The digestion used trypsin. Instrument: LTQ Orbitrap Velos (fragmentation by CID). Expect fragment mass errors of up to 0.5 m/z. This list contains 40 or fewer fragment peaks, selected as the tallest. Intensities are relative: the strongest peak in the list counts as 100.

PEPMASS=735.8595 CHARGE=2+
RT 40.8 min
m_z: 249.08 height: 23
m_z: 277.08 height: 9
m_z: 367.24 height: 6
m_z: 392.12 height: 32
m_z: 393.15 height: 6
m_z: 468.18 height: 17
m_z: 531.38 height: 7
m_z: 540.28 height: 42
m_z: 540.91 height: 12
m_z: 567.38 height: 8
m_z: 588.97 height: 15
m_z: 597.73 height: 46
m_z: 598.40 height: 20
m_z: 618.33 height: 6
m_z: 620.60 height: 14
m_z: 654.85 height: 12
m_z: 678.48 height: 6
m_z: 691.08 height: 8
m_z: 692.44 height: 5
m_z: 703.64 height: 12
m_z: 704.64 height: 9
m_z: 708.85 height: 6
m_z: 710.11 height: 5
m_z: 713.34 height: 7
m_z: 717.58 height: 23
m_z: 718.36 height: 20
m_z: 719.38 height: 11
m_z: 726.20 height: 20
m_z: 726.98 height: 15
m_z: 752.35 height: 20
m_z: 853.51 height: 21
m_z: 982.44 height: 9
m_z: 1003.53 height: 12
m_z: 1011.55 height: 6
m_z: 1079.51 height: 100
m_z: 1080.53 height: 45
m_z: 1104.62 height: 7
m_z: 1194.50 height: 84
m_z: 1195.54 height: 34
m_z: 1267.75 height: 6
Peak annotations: 367.24: y3 +YGK, 468.18: y4 +T, 567.38: y5 +V, 752.35: y7 +GQ, 853.51: y8 +T, 982.44: y9 +E, 1079.51: y10 +P, 540.28: y10(2+), 1194.50: y11 +D, 597.73: y11(2+), 277.08: b2 +YI, 392.12: b3 +D, 618.33: b5 +PE, 1003.53: b9, 1104.62: b10 +T, 531.38: y10-H2O(2+), 588.97: y11-H2O(2+), 249.08: a2, 393.15: b3+i, 1080.53: y10+i, 1195.54: y11+i
Match: YIDPETGQVTYGK [very high]
PTMs: none | Molecular formula: C66H99N15O23 | Calculated mass: 1469.7038 Da | Precursor error: +0.4 ppm | Share of listed intensity explained: 72% | Order not shown by the fragments: Y1-I2, G7-Q8, Y11-K13